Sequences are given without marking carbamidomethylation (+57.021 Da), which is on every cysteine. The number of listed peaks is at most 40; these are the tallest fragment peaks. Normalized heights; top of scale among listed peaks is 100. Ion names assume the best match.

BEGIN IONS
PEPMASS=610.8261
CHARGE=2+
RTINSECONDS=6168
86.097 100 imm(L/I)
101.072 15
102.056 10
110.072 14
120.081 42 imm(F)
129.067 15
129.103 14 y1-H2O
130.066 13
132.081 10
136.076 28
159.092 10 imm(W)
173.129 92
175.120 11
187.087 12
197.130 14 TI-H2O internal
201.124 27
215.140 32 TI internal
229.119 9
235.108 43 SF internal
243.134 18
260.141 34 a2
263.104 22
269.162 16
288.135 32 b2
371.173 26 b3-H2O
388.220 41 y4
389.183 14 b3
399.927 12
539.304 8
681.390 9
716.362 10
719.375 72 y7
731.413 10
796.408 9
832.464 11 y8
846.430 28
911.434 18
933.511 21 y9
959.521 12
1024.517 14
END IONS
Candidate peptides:
1. TWTIPSFPSGK [leaning, 80%]
2. none of these [doubtful, 20%]
Observed mass: 1219.638 Da

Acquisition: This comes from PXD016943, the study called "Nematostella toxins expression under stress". Sampled organism(s): Nematostella vectensis. Experimental condition: material: whole polyps (3 females pooled); strain: North Carolina population; treatment: control (20 °C, normal conditions). Digested with trypsin. Spectra from Q Exactive, fragmentation method HCD.